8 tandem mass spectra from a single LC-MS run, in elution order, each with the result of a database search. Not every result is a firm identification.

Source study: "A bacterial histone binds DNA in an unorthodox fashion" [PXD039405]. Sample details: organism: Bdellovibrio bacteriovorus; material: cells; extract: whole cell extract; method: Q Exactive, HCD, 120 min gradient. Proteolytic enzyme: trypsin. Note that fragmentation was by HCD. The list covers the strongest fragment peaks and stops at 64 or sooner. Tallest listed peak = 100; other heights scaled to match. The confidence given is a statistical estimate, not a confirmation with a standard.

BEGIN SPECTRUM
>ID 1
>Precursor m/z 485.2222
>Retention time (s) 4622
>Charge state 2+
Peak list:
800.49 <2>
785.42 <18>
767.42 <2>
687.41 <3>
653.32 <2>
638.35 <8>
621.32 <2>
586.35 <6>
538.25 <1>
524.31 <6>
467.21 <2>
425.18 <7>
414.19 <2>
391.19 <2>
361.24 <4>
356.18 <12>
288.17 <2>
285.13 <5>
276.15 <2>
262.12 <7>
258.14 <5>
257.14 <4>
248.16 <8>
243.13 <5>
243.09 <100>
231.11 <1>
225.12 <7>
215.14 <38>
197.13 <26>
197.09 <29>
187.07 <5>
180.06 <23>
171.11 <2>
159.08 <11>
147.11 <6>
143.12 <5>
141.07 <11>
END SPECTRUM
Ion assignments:
- 147.11: y1
- 257.14: a2
- 258.14: y2-H2O
- 276.15: y2
- 285.13: b2
- 414.19: b3-H2O
- 538.25: y4
Peptide call: HFFFDEK (confidence 0.60)

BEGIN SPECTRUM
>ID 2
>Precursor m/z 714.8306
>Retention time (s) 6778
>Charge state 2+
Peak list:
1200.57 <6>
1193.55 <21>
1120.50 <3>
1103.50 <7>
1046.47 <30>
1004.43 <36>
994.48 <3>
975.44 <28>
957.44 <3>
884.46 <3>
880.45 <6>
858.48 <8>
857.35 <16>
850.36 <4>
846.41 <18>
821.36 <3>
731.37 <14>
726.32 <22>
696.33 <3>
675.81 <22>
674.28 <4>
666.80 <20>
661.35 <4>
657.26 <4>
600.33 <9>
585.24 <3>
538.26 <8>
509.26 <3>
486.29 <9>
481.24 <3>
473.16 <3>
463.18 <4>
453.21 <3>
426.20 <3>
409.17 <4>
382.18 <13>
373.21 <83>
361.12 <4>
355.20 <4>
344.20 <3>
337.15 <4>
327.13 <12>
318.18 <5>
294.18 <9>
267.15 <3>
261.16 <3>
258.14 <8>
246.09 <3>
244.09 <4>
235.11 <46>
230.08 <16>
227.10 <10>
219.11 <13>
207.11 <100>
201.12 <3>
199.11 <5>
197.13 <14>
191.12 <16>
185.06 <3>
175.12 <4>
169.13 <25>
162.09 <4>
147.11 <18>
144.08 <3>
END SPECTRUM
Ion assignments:
- 147.11: y1
- 191.12: int. FA-CO
- 199.11: int. PE-CO
- 207.11: a2
- 219.11: int. FA
- 227.10: int. PE
- 235.11: b2
- 246.09: int. MN
- 258.14: y2-H2O
- 355.20: y3-H2O
- 361.12: int. DMN
- 373.21: y3
- 382.18: b3
- 453.21: b4
- 463.18: int. FAED
- 486.29: y4
- 600.33: y5
- 731.37: y6
- 846.41: y7
- 957.44: y8-H2O
- 975.44: y8
- 1046.47: y9
- 1193.55: y10
Peptide call: SFFAEDMNLPEK picked at isotope +1 (confidence 0.99)
Elemental formula: C64H94N14O21S | Intensity explained: 60% | Cleavages seen: 9 of 11 | Protein match: Cation tolerance protein CutA (B9G79_10525, A0A1Z3N920) | Order taken from the database: S1-F2, P10-E11

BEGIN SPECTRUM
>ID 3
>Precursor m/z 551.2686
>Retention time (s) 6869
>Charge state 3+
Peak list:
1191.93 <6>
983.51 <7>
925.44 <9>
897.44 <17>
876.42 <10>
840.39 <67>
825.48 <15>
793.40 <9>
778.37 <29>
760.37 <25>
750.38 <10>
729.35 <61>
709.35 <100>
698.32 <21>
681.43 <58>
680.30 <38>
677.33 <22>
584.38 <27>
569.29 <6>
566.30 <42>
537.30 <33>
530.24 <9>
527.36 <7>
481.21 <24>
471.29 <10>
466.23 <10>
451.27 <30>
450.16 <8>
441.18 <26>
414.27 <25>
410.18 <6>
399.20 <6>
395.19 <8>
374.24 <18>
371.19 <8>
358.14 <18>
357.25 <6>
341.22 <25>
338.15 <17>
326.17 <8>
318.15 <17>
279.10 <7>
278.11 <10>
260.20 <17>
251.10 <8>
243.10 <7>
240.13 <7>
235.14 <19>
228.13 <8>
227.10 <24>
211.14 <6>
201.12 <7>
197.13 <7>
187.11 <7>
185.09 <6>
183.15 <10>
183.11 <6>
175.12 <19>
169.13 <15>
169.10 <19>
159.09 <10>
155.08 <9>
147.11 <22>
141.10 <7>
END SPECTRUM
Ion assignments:
- 141.10: a2
- 147.11: y1
- 169.10: b2
- 240.13: b3
- 260.20: y2
- 358.14: int. PEM
- 374.24: y3
- 395.19: int. PAPE
- 450.16: int. GDYN
- 466.23: b5
- 537.30: y4
- 680.30: b7-H2O
- 698.32: b7
- 709.35: y6
- 793.40: b8-H2O
- 840.39: y7
Peptide call: APAPEMTIMGDYNLK picked at isotope +1 (confidence 0.99)
Elemental formula: C72H115N17O23S2 | Intensity explained: 35% | Cleavages seen: 10 of 14 | Protein match: Outer membrane beta-barrel domain-containing protein (Bd0828, Q6MPM0) | Order taken from the database: A1-P2, P4-E5, M6-T7, G10-D11

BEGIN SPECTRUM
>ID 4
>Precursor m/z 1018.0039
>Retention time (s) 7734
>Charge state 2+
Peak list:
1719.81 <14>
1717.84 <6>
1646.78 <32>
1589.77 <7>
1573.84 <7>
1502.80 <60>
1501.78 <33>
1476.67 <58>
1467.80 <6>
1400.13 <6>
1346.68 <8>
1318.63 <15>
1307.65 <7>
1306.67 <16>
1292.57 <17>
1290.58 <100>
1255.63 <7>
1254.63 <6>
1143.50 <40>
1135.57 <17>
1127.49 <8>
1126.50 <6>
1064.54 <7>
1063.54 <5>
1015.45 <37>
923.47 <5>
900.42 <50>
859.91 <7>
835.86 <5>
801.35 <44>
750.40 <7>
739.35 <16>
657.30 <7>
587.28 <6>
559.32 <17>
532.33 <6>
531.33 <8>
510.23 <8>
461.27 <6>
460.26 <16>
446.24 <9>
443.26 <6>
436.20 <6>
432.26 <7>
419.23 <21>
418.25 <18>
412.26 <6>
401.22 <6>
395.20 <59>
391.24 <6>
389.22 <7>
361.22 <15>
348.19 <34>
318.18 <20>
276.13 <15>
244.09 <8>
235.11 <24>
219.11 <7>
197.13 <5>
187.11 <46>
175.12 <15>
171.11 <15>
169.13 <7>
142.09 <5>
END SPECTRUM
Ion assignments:
- 171.11: b2
- 175.12: y1
- 219.11: int. AF
- 235.11: int. SF
- 244.09: int. QD
- 276.13: int. FQ
- 318.18: b3
- 361.22: a4
- 389.22: b4
- 395.20: y3
- 418.25: a5
- 446.24: b5
- 510.23: y4
- 559.32: b6
- 657.30: y5
- 801.35: y7
- 900.42: y8
- 1015.45: y9
- 1135.57: b10
- 1143.50: y10
- 1290.58: y11
- 1476.67: y12
- 1589.77: y13
- 1646.78: y14
- 1717.84: y15
Peptide call: VAFAGLK[Carboxymethyl]FQDVGSFDYGR (confidence 0.75)

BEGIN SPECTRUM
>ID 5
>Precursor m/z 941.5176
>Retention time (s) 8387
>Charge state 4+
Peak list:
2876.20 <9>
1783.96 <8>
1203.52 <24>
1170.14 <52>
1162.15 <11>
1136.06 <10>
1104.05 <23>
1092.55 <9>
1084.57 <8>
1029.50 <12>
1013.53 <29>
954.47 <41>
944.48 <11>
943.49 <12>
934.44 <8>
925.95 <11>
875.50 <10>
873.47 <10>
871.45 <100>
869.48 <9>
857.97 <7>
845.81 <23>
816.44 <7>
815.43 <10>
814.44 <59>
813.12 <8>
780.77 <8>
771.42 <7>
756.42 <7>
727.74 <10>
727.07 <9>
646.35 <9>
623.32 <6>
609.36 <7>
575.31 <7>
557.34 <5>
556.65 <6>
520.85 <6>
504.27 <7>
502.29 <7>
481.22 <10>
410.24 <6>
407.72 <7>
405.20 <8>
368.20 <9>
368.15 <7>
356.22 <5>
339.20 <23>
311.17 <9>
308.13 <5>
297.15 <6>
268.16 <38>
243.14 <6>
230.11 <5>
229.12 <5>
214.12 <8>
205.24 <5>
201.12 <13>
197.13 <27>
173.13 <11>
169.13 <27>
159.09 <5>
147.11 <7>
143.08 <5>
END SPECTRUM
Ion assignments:
- 143.08: int. AA
- 147.11: y1
- 159.09: imm. W
- 169.13: int. PV-CO
- 173.13: a2
- 197.13: int. PV
- 201.12: b2
- 214.12: int. AAA
- 229.12: int. VE
- 230.11: int. SAA
- 243.14: int. LE
- 268.16: int. APV
- 297.15: int. AAGP
- 311.17: int. AAAP
- 339.20: int. AAPV
- 356.22: int. LEI
- 405.20: y3
- 407.72: y8^2
- 410.24: int. PVAAA
- 504.27: y4
- 575.31: y5
- 609.36: b6-H2O
- 646.35: y6
- 756.42: b7
- 814.44: y8
- 845.81: b24^3
- 869.48: b8
- 871.45: y9
- 1013.53: y11
- 1084.57: y12
- 1170.14: b22^2
Peptide call: TVLEIAELVKTLEEKWGVSAAAPVAAAAAGPAAAVEEK picked at isotope +2 (confidence 0.90)
Elemental formula: C169H278N42O54 | Intensity explained: 61% | Cleavages seen: 14 of 37 | Protein match: Large ribosomal subunit protein bL12 (rplL, Q6MJ06) | Order taken from the database: T1-V2, L3-E7, V9-A22, P23-V24, P31-A32

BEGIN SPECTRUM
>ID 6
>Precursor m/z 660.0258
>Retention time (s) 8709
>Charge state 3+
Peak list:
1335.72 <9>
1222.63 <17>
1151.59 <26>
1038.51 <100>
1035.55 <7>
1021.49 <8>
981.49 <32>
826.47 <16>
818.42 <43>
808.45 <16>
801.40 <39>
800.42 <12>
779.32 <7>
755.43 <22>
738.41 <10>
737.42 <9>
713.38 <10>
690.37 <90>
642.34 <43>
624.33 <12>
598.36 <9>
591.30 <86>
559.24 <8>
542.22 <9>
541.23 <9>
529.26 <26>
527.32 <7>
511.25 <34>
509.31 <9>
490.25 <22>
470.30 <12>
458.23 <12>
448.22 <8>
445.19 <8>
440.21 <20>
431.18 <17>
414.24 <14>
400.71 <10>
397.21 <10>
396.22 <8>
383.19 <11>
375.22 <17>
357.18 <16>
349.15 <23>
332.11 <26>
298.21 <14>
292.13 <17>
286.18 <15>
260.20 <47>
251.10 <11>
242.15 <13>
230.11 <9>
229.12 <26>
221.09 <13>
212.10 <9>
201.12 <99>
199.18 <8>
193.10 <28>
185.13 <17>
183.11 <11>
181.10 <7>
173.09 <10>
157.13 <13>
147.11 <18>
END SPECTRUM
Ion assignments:
- 147.11: y1
- 157.13: int. AI-CO
- 173.09: int. TA
- 185.13: int. AI
- 193.10: int. GY-CO
- 201.12: a2
- 212.10: int. QT-H2O
- 221.09: int. GY
- 229.12: b2
- 230.11: int. QT
- 242.15: int. LQ
- 260.20: y2
- 286.18: int. TAI
- 292.13: int. YQ
- 298.21: int. AIL
- 332.11: int. TDD
- 349.15: int. GYQ
- 357.18: b3
- 375.22: y3
- 400.71: y7-H2O^2
- 414.24: int. LQTA
- 431.18: int. VTDD
- 440.21: b4-H2O
- 445.19: int. TDDI
- 448.22: int. GYQV
- 458.23: b4
- 490.25: y4
- 511.25: b5-H2O
- 529.26: b5
- 591.30: y5
- 624.33: b6-H2O
- 642.34: b6
- 690.37: y6
- 737.42: b7-H2O
- 755.43: b7
- 800.42: y7-H2O
- 801.40: y7-NH3
- 808.45: b8-H2O
- 818.42: y7
- 826.47: b8
- 981.49: y8
- 1021.49: y9-NH3
- 1038.51: y9
- 1151.59: y10
- 1222.63: y11
- 1335.72: y12
Peptide call: DLQTAILALGYQVTDDIK picked at isotope +1 (confidence 0.99)
Elemental formula: C88H145N21O30 | Intensity explained: 88% | Cleavages seen: 16 of 17 | Protein match: Porin domain-containing protein (B9G79_13530, A0A1Z3NAP5) | Order taken from the database: D1-L2

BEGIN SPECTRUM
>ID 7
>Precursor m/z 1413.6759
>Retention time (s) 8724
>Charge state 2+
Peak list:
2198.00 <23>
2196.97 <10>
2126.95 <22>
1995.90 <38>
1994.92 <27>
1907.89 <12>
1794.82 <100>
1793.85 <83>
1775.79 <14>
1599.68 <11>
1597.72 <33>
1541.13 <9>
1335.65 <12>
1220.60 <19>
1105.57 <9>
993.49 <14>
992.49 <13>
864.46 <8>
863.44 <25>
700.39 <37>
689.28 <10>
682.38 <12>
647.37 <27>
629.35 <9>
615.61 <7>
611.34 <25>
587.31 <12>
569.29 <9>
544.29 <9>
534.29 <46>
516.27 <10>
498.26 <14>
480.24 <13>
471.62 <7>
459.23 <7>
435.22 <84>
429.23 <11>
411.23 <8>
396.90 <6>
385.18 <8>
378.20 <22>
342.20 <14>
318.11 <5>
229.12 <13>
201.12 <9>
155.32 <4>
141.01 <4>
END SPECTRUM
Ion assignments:
- 201.12: a2
- 229.12: b2
- 342.20: b3
- 378.20: y4
- 411.23: b4-H2O
- 429.23: b4
- 435.22: y5
- 498.26: b5-H2O
- 516.27: b5
- 534.29: y6
- 611.34: b6-H2O
- 629.35: b6
- 647.37: y7
- 682.38: b7-H2O
- 689.28: int. PVFDDD
- 700.39: b7
- 863.44: y9
- 992.49: y10
- 993.49: y10 iso1
- 1105.57: y11
- 1220.60: y12
- 1597.72: y15
- 1793.85: y17
- 1907.89: y18
- 1994.92: y19
- 1995.90: y19 iso1
- 2196.97: y21
Peptide call: DLISSLAMSNPVFDDDIESEIVGGSSK picked at isotope +1 (confidence 0.98)
Elemental formula: C120H193N29O47S | Intensity explained: 69% | Cleavages seen: 18 of 26 | Protein match: Two-component system response regulator (B9G79_11315, A0A1Z3N9F3) | Order taken from the database: D1-L2, P11-V12, F13-D15, S19-E20, G24-K27

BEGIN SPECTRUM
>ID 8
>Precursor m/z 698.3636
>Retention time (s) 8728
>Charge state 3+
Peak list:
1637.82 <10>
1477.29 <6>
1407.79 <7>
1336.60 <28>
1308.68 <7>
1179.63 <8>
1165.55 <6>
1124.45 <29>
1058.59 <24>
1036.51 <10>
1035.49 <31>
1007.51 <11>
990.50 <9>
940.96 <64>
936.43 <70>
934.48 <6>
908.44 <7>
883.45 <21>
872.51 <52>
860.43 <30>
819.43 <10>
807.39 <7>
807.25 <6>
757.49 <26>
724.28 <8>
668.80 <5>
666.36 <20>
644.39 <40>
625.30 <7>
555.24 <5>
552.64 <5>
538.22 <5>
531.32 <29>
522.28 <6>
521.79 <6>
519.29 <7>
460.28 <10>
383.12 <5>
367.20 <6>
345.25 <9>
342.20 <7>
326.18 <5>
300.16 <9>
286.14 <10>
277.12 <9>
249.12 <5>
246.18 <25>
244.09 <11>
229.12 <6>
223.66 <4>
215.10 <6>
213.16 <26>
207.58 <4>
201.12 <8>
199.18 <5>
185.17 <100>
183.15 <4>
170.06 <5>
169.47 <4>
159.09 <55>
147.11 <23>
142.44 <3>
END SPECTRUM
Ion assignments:
- 147.11: y1
- 159.09: imm. W
- 185.17: a2
- 201.12: int. TV
- 213.16: b2
- 215.10: int. VD
- 229.12: int. DI
- 244.09: int. DQ
- 246.18: y2
- 286.14: int. ADV
- 300.16: int. LAD
- 342.20: int. DIL
- 345.25: y3
- 460.28: y4
- 531.32: y5
- 644.39: y6
- 757.49: y7
- 819.43: y14^2
- 872.51: y8
- 883.45: y15^2
- 908.44: a8
- 936.43: b8
- 940.96: y16^2
- 990.50: y17^2
- 1035.49: b9
- 1058.59: y9
- 1308.68: y11
- 1336.60: b11
- 1637.82: y14
Peptide call: LVDQETVEVWDILADVVK with a sodium ion in place of a proton (+21.982 Da) (unlocalised) (confidence 0.90)
Protein match: DNA-directed RNA polymerase subunit beta' (rpoC, Q6MJ10)